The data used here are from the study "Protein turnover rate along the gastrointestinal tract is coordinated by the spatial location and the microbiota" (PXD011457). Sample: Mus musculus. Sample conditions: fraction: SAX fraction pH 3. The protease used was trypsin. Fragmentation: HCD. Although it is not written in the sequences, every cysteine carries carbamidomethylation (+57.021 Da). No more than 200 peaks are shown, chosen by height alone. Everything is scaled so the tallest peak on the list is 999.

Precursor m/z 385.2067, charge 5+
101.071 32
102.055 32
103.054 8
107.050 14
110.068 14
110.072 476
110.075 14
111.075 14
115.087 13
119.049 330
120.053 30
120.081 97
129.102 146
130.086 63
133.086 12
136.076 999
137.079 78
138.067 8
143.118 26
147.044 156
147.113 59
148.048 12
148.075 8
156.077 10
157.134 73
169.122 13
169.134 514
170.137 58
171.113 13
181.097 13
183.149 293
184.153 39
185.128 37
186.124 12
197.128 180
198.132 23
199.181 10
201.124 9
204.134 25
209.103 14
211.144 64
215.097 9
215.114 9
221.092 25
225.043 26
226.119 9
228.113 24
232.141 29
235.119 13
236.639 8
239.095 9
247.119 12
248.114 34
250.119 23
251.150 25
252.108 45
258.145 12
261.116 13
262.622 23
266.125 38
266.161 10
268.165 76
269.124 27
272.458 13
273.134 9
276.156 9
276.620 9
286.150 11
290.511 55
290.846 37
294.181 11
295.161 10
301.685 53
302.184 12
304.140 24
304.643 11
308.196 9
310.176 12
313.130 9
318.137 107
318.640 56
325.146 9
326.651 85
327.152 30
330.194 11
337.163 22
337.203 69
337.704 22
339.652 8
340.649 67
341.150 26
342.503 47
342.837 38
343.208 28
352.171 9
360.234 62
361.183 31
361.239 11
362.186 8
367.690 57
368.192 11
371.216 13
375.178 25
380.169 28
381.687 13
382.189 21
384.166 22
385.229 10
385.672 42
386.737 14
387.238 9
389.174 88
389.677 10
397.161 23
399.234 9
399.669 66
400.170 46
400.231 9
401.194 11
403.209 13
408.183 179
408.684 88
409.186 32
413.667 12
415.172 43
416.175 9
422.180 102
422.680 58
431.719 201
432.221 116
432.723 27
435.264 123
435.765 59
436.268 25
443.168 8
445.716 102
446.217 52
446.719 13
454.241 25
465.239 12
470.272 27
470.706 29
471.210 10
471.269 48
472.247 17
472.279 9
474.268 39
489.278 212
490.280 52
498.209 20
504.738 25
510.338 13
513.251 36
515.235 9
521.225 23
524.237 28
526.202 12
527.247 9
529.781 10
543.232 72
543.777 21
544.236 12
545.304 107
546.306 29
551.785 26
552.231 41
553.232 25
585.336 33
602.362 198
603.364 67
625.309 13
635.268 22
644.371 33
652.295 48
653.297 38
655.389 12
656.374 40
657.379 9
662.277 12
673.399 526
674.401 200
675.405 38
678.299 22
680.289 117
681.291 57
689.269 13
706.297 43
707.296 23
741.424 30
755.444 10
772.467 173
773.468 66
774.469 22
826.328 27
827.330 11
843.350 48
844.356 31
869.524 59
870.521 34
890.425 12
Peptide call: YGAHNYHPLPVALERGK
Certainty: 99%
Modifications: none
Elemental formula: C88H132N26O23
Calculated mass: 1920.9959 Da
Intensity explained: 63%
Bond coverage: 14 of 16
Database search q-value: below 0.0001
Protein match: Ornithine aminotransferase, mitochondrial (Oat, P29758)
Protein positions: 50-66
Order not shown by the fragments: Y1-G2, A3-H4
Peak identities: 147.113 y1 | 204.134 y2 | 360.234 y3 | 489.278 y4 | 602.362 y5 | 301.685 y5++ | 673.399 y6 | 337.203 y6++ | 772.467 y7 | 869.524 y8 | 435.264 y8++ | 290.511 y8+++ | 221.092 b2 | 215.097 b4++ | 543.232 b5 | 706.297 b6 | 843.350 b7 | 422.180 b7++ | 470.706 b8++ | 527.247 b9++ | 625.309 b11++ | 129.102 y1-H2O | 130.086 y1-NH3 | 186.124 y2-H2O | 343.208 y3-NH3 | 471.269 y4-H2O | 472.247 y4-NH3 | 585.336 y5-NH3 | 655.389 y6-H2O | 656.374 y6-NH3 | 755.444 y7-NH3 | 526.202 b5-NH3 | 689.269 b6-NH3 | 826.328 b7-NH3 | 413.667 b7-NH3++ | 515.235 a5 | 678.299 a6 | 143.118 internal-VA-CO | 157.134 internal-AL-CO | 169.134 internal-PV-CO | 171.113 internal-VA | 183.149 internal-PL-CO | 185.128 internal-AL | 197.128 internal-PV | 209.103 internal-AH | 211.144 internal-PL | 235.119 internal-HP | 252.108 internal-HN | 266.125 internal-GAH | 268.165 internal-PVA | 286.150 internal-ER | 308.196 internal-PLP | 380.169 internal-GAHN | 399.234 internal-LER | 415.172 internal-HNY | 470.272 internal-ALER | 552.231 internal-HNYH | 102.055 imm(E) | 110.072 imm(H) | 136.076 imm(Y) | 111.075 imm(H) 13C | 137.079 imm(Y) 13C | 170.137 internal-PV-CO 13C | 184.153 internal-PL-CO 13C | 198.132 internal-PV 13C | 290.846 y8+++ 13C | 302.184 y5++ 13C | 337.704 y6++ 13C | 361.239 y3 13C | 416.175 internal-HNY 13C | 422.680 b7++ 13C | 435.765 y8++ 13C | 436.268 y8++ 13C2 | 471.210 b8++ 13C | 490.280 y4 13C | 544.236 b5 13C | 553.232 internal-HNYH 13C | 603.364 y5 13C | 657.379 y6-NH3 13C | 674.401 y6 13C | 675.405 y6 13C2 | 707.296 b6 13C | 773.468 y7 13C | 774.469 y7 13C2 | 827.330 b7-NH3 13C | 844.356 b7 13C | 870.521 y8 13C